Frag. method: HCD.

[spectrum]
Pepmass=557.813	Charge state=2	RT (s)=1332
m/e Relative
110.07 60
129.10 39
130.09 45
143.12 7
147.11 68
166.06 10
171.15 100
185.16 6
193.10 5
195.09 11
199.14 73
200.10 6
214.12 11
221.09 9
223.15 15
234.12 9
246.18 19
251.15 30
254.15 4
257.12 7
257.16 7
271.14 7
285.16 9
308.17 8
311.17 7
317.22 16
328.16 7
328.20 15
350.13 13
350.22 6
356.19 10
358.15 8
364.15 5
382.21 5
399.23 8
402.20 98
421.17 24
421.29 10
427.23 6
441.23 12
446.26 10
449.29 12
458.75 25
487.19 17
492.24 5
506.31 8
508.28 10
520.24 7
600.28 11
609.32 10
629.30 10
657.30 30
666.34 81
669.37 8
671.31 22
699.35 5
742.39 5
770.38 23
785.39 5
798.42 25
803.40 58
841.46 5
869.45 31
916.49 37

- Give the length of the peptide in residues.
  The peptide is 10 residues long.

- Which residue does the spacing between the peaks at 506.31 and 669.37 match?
  That is a gap of 163.06, so it matches tyrosine (Y) (residue mass 163.06).

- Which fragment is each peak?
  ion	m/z
y1	147.11
y2	246.18
y3	317.22
y4	446.26
y5	609.32
y6	666.34
y7	803.40
y7++	402.20
y8	916.49
y8++	458.75
y9++	508.28
b2	199.14
b4	449.29
b5	506.31
b6	669.37
b7	798.42
b8	869.45
y1-H2O	129.10
y1-NH3	130.09
y7-H2O	785.39
a2	171.15
a4	421.29
a8	841.46
GY-CO internal	193.10
HG internal	195.09
GY internal	221.09
LH-CO internal	223.15
LH internal	251.15
LHG internal	308.17
GYE internal	350.13
VLH internal	350.22
HGY internal	358.15
YEA internal	364.15
GYEA internal	421.17
HGYE internal	487.19
imm. H	110.07

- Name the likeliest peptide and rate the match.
  VVLHGYEAVK
Estimated probability: 99%

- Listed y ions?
  y1, y2, y3, y4, y5, y6, y7, y8 and y9.

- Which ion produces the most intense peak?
  m/z 171.15 is due to a2, that is, the first 2 residues (VV), charge 1+, minus CO.

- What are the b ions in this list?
  b2, b4, b5, b6, b7 and b8.